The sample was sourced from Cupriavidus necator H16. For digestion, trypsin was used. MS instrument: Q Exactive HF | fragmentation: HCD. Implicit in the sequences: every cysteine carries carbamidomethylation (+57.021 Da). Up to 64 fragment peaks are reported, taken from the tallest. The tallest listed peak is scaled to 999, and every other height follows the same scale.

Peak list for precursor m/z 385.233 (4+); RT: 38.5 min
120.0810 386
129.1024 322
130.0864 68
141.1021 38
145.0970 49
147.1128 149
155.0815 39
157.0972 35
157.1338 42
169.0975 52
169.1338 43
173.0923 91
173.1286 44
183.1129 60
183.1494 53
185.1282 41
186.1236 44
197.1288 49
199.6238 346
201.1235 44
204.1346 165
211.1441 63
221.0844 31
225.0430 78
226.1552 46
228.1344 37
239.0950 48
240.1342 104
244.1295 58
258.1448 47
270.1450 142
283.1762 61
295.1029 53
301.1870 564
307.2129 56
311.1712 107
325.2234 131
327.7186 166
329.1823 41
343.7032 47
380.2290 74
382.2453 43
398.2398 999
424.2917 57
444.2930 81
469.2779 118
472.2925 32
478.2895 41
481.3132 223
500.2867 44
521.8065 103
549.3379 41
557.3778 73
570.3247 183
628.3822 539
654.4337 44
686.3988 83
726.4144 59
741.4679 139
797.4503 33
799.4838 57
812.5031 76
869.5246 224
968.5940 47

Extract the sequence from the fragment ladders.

Charge 4+ and m/z 385.233 put the neutral mass of the precursor at 1536.903 Da.

y series read C-terminus first; origin at water plus a proton (19.018):
y1 147.1128: +128.0950 = K
y2 204.1346: +57.0218 = G
y3 301.1870: +97.0524 = P
y4 398.2398: +97.0528 = P
y5 469.2779: +71.0381 = A
y6 570.3247: +101.0468 = T
y? 726.4144: +156.0897 = a gap, perhaps R, or G + V
y? 797.4503: +71.0359 = A
Subtract the last y ion from the whole peptide (MH+): 740.46 = a gap of unknown composition

b ions read from the N-terminal end; the starting point is a proton (1.007):
b2 226.1552: +225.1479 = a gap, perhaps K + P
b3 325.2234: +99.0682 = V
b4 424.2917: +99.0683 = V
b5 481.3132: +57.0215 = G
b6 628.3822: +147.0690 = F
b7 741.4679: +113.0857 = L/I
b8 812.5031: +71.0352 = A
b9 869.5246: +57.0215 = G
b10 968.5940: +99.0694 = V

The steps fix {225.1479}VVGFLAGVTAPPGK, where a mass stands for residues that they leave open. Leu and Ile weigh the same, so both are written L.

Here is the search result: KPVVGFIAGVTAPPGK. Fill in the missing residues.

Gap 225.1479 -> KP (225.148)
Total: 1536.903 Da calculated, 1536.903 Da from the precursor.

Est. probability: 0.99
Matched peaks:
147.11: y1
204.13: y2
301.19: y3
398.24: y4
199.62: y4^2
469.28: y5
570.32: y6
726.41: y8
797.45: y9
226.16: b2
325.22: b3
424.29: b4
481.31: b5
628.38: b6
741.47: b7
812.50: b8
869.52: b9
968.59: b10
129.10: y1-18
130.09: y1-17
186.12: y2-18
283.18: y3-18
380.23: y4-18
307.21: b3-18
141.10: int(AP-28)
145.10: int(TA-28)
155.08: int(PG)
157.10: int(VG)
157.13: int(IA-28)
169.10: int(AP)
169.13: int(PV-28)
173.09: int(TA)
185.13: int(IA)
197.13: int(PV)
228.13: int(AGV)
270.15: int(TAP)
329.18: int(AGVT)
500.29: int(PVVGF)
120.08: immonium F
Further peaks fit a co-eluting peptide: ISGVIHFAALK [z=3] - b2 201.12, b3 258.14, y5 549.34, y6 686.40, y7 799.48